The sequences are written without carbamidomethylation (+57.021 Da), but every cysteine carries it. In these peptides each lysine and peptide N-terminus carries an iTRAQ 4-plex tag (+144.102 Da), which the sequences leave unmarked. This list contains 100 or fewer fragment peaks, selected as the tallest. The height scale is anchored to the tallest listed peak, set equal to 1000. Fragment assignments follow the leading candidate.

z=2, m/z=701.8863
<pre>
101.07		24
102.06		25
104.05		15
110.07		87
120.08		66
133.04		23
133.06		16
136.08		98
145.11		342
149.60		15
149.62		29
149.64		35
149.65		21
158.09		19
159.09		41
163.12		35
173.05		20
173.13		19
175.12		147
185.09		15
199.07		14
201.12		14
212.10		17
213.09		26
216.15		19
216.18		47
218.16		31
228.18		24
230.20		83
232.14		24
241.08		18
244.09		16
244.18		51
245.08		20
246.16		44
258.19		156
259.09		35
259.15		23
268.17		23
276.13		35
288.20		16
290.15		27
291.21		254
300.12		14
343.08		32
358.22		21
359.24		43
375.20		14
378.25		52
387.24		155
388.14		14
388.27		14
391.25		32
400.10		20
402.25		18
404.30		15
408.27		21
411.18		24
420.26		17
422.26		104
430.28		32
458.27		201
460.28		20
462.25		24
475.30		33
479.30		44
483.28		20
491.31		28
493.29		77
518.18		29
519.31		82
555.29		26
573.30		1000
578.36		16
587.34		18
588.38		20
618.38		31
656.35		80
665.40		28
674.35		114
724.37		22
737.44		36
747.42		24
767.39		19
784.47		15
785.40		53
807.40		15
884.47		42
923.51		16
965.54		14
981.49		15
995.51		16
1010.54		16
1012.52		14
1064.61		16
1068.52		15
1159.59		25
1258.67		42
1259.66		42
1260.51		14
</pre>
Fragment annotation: 101.07 immonium Q, 102.06 immonium E, 104.05 immonium M, 120.08 immonium F, 136.08 immonium Y, 145.11 intact tag, 216.18 a1, 244.18 b1, 291.21 y1, 375.20 int(FQV), 391.25 b2, 422.26 y2, 491.31 a3, 493.29 y3, 519.31 b3, 618.38 b4, 656.35 y4, 747.42 b5, 767.39 y5-H2O, 785.40 y5, 884.47 y6, 995.51 y7-NH3, 1012.52 y7, 1159.59 y8
Proposed sequence: VFQVEYAMK - 0.99
Mods: only the fixed ones
Chemical formula: C60[13C]6H103N13[15N]2O16S
Theoretical neutral mass: 1401.7570 Da
Error: +0.8 ppm
Cleavages seen: 8 of 8
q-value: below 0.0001
Protein: Proteasome subunit alpha type-3 (Psma3, O70435)
Organism: Mus musculus

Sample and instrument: Sample from Mus musculus. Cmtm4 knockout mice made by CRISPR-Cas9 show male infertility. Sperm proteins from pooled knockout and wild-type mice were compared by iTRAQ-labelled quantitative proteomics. Conditions of this sample: material: sperm; itraq mix: Cmtm4 knockout and wild type. The digestion used trypsin. Tandem mass spectra were obtained on Q Exactive.